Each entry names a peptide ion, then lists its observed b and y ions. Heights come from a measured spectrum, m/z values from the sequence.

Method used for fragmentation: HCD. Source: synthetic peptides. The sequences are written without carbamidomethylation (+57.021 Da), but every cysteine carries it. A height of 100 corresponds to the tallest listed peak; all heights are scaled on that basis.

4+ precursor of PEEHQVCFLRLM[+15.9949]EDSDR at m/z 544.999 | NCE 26
175.119	15	y1
227.103	6	b2
247.106	3	b4++
311.135	62	b5++
356.145	3	b3
360.669	26	b6++
377.178	7	y3
384.645	1	y6++
432.877	1	b10+++
433.212	2	y10+++
440.685	11	b7++
441.187	5	y7++
486.555	6	y11+++
492.205	3	y4
493.204	21	b4
514.219	1	b8++
519.238	8	y8++
519.578	3	y12+++
519.583	3	b12+++
562.264	7	y13+++
562.597	6	b13+++
575.780	17	y9++
600.940	4	b14+++
607.951	9	y14+++
621.263	17	b5
648.811	2	b10++
649.314	50	y10++
650.965	14	y15+++
668.293	5	b16+++
693.979	38	y16+++
720.331	7	b6
729.329	100	y11++
778.863	34	y12++
778.871	34	b12++
842.893	11	y13++
843.392	6	b13++
881.367	2	y7
900.906	1	b14++
911.422	1	y14++

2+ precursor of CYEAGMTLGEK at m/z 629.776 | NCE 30
147.113	13	y1
276.155	3	y2
324.101	42	b2
333.177	22	y3
446.261	14	y4
453.144	37	b3
524.181	4	b4
547.309	15	y5
678.349	10	y6
735.371	64	y7
806.408	73	y8
935.450	100	y9
1098.514	13	y10

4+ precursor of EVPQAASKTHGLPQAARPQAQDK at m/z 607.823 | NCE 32
147.113	6	y1
229.118	11	b2
262.140	5	y2
403.883	4	y11+++
506.271	3	y14+++
539.953	2	y15+++
605.320	31	y11++
611.662	5	y17+++
635.341	14	y18+++
659.020	69	y19+++
686.347	6	y6
690.373	14	y13++
701.707	26	y20+++
723.050	3	b21+++
734.058	100	y21+++
758.903	7	y14++
809.426	6	y15++
913.485	3	y8
952.508	3	y18++
988.027	9	y19++
1209.633	5	y11

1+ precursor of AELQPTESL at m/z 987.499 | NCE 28
132.102	1	y1
201.087	9	b2
219.134	2	y2
314.171	8	b3
348.177	4	y3
442.230	8	b4
449.224	2	y4
539.282	2	b5
546.277	100	y5
640.330	2	b6
674.336	4	y6
769.373	5	b7
787.420	1	y7
856.405	3	b8

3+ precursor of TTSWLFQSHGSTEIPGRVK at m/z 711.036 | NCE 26
147.113	1	y1
203.103	29	b2
278.682	10	y5++
290.135	1	b3
335.224	3	y6++
476.214	5	b4
556.357	49	y5
589.298	5	b5
590.825	5	y11++
616.788	1	b11++
634.341	11	y12++
667.312	2	b12++
669.441	6	y6
698.371	14	y13++
731.833	8	b13++
771.905	74	y14++
788.376	2	b14++
828.447	63	y15++
864.425	4	b7
899.531	1	y8
921.487	40	y16++
965.003	100	y17++
1015.526	4	y18++
1043.584	5	y10
1267.675	2	y12

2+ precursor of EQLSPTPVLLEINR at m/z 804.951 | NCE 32
175.119	4	y1
258.108	36	b2
289.162	4	y2
371.193	10	b3
402.246	8	y3
458.225	3	b4
477.293	12	y8++
527.816	2	y9++
531.289	11	y4
576.343	2	y10++
619.859	1	y11++
644.373	10	y5
656.325	1	b6
740.430	1	y13++
757.457	16	y6
856.525	3	y7
953.578	51	y8
1054.625	7	y9
1151.678	100	y10
1238.710	37	y11
1351.794	19	y12

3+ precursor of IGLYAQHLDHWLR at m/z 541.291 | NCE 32
171.113	18	b2
175.119	15	y1
284.197	6	b3
288.203	6	y2
420.230	2	y6++
474.282	10	y3
488.759	22	y7++
552.789	8	y8++
588.307	39	y9++
611.341	30	y4
669.839	67	y10++
726.368	44	y5
726.381	44	y11++
754.891	100	y12++
783.415	4	b7
839.452	25	y6
976.511	24	y7
1104.570	7	y8
1175.607	7	y9
1334.664	3	b11

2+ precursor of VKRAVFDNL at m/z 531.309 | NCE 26
132.102	14	y1
228.171	4	b2
246.145	45	y2
351.227	7	b6++
361.172	11	y3
384.272	9	b3
408.740	52	b7++
455.309	5	b4
465.761	100	b8++
481.775	10	y8++
508.240	9	y4
554.377	41	b5
701.446	43	b6
816.473	99	b7
834.447	20	y7
930.516	37	b8
962.542	3	y8

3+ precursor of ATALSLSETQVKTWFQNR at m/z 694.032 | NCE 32
173.092	18	b2
175.119	21	y1
244.129	12	b3
357.213	7	b4
564.289	20	y4
654.346	17	y10++
718.868	7	y11++
750.368	20	y5
762.384	55	y12++
818.926	24	y13++
851.416	25	y6
862.442	100	y14++
918.984	35	y15++
954.502	30	y16++
979.511	23	y7
1078.579	12	y8

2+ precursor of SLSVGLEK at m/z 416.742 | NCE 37
147.113	45	y1
201.123	53	b2
276.155	71	y2
288.155	8	b3
389.239	20	y3
446.261	100	y4
545.329	24	y5
632.361	86	y6
745.445	2	y7

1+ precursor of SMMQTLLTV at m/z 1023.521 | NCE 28
219.080	30	b2
219.134	11	y2
332.218	9	y3
350.120	29	b3
478.179	40	b4
579.227	97	b5
692.311	100	b6
805.395	51	b7
906.442	21	b8